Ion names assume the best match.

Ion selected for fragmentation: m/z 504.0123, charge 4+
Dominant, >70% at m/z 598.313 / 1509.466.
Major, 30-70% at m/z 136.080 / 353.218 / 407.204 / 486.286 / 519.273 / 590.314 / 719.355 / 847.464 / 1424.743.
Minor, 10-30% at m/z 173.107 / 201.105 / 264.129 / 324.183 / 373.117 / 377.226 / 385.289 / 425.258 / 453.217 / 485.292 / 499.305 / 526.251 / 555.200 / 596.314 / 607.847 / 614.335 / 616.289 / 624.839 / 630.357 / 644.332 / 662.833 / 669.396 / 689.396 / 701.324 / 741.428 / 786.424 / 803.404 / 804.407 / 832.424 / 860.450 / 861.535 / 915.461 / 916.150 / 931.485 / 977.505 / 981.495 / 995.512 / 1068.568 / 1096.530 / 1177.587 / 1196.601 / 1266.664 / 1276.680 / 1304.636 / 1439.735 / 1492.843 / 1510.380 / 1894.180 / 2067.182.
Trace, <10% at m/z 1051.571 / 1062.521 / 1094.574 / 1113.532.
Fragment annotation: {"598.313": "b10++", "590.314": "y6", "519.273": "y5", "719.355": "y7", "981.495": "y9", "915.461": "b8-H2O", "1276.680": "b11-H2O", "614.335": "b5", "596.314": "b5-H2O", "499.305": "b4", "832.424": "b7", "1177.587": "b10-H2O"}
What it could be:
1. DRVKDFATVYVEAIKDSG (confidence 90%)
Mods: none
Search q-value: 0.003
Protein: Apolipoprotein A-I (APOA1, P15497)
Location: 32-49
Organism: Bos taurus

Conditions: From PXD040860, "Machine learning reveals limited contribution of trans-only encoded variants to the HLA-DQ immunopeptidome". Species sampled: Homo sapiens. Sample details: run type: fraction series; strain: IHW09093; material: HLA-homozygous B lymphoblastoid cells; medium: RPMI with 15% fetal bovine serum and sodium pyruvate; extract: HLA-DQ-bound peptides (SPVL3 antibody affinity eluate); fraction: RP-HPLC fraction 24. Note that the peptides were measured with no protease digestion. MS/MS acquired on TripleTOF 5600.